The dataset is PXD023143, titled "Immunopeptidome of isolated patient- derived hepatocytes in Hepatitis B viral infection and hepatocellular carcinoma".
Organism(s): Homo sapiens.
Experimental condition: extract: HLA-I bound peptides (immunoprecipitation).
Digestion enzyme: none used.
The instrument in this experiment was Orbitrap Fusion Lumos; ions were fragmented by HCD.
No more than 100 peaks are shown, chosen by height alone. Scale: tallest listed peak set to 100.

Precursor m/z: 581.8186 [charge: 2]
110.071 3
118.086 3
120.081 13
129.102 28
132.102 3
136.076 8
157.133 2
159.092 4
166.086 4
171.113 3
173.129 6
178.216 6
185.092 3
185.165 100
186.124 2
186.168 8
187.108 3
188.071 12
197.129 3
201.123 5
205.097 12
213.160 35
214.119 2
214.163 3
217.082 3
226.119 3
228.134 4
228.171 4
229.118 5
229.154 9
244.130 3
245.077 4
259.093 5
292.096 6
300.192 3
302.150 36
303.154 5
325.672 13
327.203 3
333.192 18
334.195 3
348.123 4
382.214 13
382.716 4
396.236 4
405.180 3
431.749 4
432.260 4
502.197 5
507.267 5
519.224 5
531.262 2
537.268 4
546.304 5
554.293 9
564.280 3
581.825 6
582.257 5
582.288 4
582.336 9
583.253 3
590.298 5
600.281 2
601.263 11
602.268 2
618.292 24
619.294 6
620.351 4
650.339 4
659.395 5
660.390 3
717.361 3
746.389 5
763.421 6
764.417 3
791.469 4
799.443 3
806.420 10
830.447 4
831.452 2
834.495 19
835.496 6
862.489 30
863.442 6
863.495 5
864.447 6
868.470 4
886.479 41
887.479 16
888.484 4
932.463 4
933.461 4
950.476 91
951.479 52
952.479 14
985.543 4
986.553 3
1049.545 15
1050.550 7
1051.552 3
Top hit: IVSGM[Oxidation]LNVKW (99%)
PTMs: oxidation on M5 | Chemical formula: C53H87N13O14S | Calculated monoisotopic mass: 1161.6216 Da | Precursor mass error: +0.9 ppm | Share of listed intensity explained: 56% | Bond coverage: 9 of 9 | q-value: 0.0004 | Taxon: Homo sapiens | Observed mass: 1161.623 Da
Identified fragments: 205.097: y1 | 333.192: y2 | 432.260: y3 | 546.304: y4 | 659.395: y5 | 806.420: y6 | 863.442: y7 | 950.476: y8 | 1049.545: y9 | 213.160: b2 | 300.192: b3 | 830.447: b8 | 799.443: y7-CH4SO | 886.479: y8-CH4SO | 932.463: y8-H2O | 985.543: y9-CH4SO | 185.165: a2 | 186.124: int NV-CO | 187.108: int VS | 214.119: int NV | 226.119: int VSG-H2O | 228.134: int LN | 228.171: int VK | 244.130: int VSG | 292.096: int SGM[Oxidation] | 327.203: int LNV | 405.180: int SGM[Oxidation]L | 159.092: immonium W | 186.168: a2 13C | 214.163: b2 13C | 334.195: y2 13C | 831.452: b8 13C | 864.447: y7 13C | 887.479: y8-CH4SO 13C | 888.484: y8-CH4SO 13C2 | 933.461: y8-H2O 13C | 951.479: y8 13C | 952.479: y8 13C2 | 986.553: y9-CH4SO 13C | 1050.550: y9 13C | 1051.552: y9 13C2